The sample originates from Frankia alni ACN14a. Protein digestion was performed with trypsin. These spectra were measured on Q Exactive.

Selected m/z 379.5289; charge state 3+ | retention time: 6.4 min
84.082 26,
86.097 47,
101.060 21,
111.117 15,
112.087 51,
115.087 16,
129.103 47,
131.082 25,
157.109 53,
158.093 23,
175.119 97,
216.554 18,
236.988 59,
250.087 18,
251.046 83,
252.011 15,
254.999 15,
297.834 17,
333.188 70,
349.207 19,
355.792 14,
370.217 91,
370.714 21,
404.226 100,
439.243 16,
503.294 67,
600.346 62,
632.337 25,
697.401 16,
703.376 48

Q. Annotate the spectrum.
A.
mz,ion
84.082,Imm-K-NH3
112.087,Imm-R-NH3
131.082,a(2)
157.109,y(1)-H2O
158.093,y(1)-NH3
175.119,y(1)
333.188,y(3)
404.226,y(4)
503.294,y(5)
632.337,y(6)
703.376,y(7)

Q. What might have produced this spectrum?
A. ASM[Oxidation]KAEVASAR
Match probability: 0.99

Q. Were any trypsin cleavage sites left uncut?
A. 1, on the C-terminal side of K4.

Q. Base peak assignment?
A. m/z 404.226: y(4), the last 4 residues (ASAR), charge 1+.